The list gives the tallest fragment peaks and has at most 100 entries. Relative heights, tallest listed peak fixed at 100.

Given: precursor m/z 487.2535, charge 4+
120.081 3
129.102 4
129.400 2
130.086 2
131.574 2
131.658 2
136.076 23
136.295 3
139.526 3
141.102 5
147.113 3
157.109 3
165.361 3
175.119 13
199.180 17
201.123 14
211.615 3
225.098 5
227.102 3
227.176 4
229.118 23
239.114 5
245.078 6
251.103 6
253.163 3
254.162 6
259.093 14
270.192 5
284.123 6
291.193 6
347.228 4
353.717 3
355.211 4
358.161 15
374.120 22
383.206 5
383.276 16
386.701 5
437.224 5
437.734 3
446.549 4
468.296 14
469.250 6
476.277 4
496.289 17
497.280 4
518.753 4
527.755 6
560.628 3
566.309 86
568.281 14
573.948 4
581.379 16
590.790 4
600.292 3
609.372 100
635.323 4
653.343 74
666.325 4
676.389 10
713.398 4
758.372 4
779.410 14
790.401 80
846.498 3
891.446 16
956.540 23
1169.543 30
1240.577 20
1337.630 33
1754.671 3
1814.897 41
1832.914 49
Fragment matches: 609.372 b5 | 566.309 y4 | 790.401 y6 | 653.343 y5 | 1832.914 y15 | 1814.897 y15-18 | 1337.630 y11 | 1169.543 y9 | 136.076 immonium Y | 1240.577 y10 | 496.289 int(LRPE) | 199.180 a2 | 891.446 y7 | 581.379 a5 | 383.276 b3 | 175.119 y1 | 254.162 int(RP) | 284.123 int(PAD) | 527.755 y8^2+ | 383.206 int(RPE) | 437.224 y7-18^2+ | 386.701 y6-18^2+ | 270.192 int(LR) | 225.098 int(HS) | 239.114 int(TH) | 446.549 y11^3+ | 518.753 y8-18^2+ | 227.176 b2 | 573.948 y14^3+ | 353.717 b6^2+ | 120.081 immonium F | 227.102 int(PE) | 157.109 y1-18
Putative IDs:
1. LLRPEPADYTHSPFFR (prob. 99%)
Modified residues: none
Explained intensity: 72%
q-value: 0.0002
Observed mass: 1944.985 Da
Residues the ladder does not order: P4-E5, P13-F15

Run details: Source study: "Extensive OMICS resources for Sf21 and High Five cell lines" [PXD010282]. Species in the dataset: Spodoptera frugiperda and Trichoplusia ni. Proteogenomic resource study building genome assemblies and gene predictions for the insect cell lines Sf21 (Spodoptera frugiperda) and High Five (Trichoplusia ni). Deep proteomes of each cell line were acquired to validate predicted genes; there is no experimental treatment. Sample conditions: strain: High Five; material: cells; extract: tryptic peptides, high pH reversed-phase prefractionated; method: MaxQuant Andromeda peak list, HCD FTMS. The peptides result from digestion with trypsin. The software merged each recognised isotope cluster into one peak at charge 1.